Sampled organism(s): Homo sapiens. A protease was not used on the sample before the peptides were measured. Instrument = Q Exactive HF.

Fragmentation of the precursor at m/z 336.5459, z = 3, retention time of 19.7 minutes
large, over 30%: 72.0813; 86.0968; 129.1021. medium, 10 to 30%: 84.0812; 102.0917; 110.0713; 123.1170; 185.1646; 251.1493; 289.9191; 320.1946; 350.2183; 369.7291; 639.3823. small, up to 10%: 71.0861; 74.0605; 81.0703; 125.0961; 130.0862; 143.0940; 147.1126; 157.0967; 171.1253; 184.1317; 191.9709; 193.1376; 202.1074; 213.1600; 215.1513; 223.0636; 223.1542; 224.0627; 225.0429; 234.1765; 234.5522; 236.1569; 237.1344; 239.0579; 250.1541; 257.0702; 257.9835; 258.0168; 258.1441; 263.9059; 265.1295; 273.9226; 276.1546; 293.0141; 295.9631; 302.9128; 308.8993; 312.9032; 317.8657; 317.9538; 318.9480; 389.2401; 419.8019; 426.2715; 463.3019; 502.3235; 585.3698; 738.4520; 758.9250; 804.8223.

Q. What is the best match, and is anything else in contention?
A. GVIVHIIEK
Estimated probability: 99%
Alternative assignments: none found

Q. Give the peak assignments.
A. 72.08 (immonium V); 74.06 (y_1(2+)); 84.08 (immonium K-NH3); 86.10 (immonium L/I); 110.07 (immonium H); 129.10 (a_2); 130.09 (y_1-NH3); 147.11 (y_1); 157.10 (b_2); 185.16 (internal-VI-CO); 213.16 (internal-VI); 223.15 (internal-HI-CO); 237.13 (internal-VH); 251.15 (internal-HI); 258.14 (y_2-H2O); 276.15 (y_2); 320.19 (y_5(2+)); 350.22 (internal-IVH); 369.73 (y_6(2+)); 389.24 (y_3); 426.27 (y_7(2+)); 463.30 (internal-IVHI); 502.32 (y_4); 639.38 (y_5); 738.45 (y_6)

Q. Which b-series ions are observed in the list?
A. b2.

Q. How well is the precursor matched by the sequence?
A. theoretical_mz=336.5464; error=-1.6 ppm.

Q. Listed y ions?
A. y1, y2, y3, y4, y5, y6 and y7.